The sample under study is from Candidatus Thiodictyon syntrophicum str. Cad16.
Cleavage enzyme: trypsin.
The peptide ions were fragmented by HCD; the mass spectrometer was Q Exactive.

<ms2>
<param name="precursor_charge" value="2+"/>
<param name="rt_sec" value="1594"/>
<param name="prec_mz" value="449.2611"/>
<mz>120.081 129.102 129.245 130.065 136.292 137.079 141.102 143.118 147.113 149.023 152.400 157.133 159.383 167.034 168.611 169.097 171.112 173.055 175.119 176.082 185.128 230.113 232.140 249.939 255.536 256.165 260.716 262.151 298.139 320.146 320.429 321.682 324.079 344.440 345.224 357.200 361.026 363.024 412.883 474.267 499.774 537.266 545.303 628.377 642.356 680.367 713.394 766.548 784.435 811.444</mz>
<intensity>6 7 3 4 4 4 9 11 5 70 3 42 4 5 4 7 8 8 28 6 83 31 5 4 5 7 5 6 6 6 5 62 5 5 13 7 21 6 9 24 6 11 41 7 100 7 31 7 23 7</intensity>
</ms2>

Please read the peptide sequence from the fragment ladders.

The precursor's neutral mass is 896.508 Da, given m/z 449.2611 and charge 2+.

y ions: C-terminus first, starting mass water plus a proton (19.018):
y1 175.119: +156.101 = R
y3 345.224: +170.105 = perhaps A + V, or G + L/I (order unknown)
y4 474.267: +129.043 = E
y5 545.303: +71.036 = A
y6 642.356: +97.053 = P
y7 713.394: +71.038 = A
y8 784.435: +71.041 = A
Remainder from the last y ion to MH+: 113.08 = L/I

For the b series, read from the N-terminus and start from a proton (1.007):
b2 185.128: +184.121 = perhaps A + L/I (order unknown)
b3 256.165: +71.037 = A

What the steps support is LAAPAE[170.105]R; they leave the rest open. Mass does not tell L from I, so L stands for either.

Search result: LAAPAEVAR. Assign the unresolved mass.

170.105: VA, 170.106 by calculation
Calculated mass 896.508 Da; observed 896.508 Da.

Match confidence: 0.99
Peak assignments: AP-CO internal (141.102); VA-CO internal (143.118); a2 (157.133); AP internal (169.097); VA internal (171.112); y1 (175.119); b2 (185.128); b3 (256.165); PAE internal (298.139); y6++ (321.682); y3 (345.224); y7++ (357.200); y4 (474.267); y5 (545.303); y6 (642.356); y7 (713.394); y8 (784.435)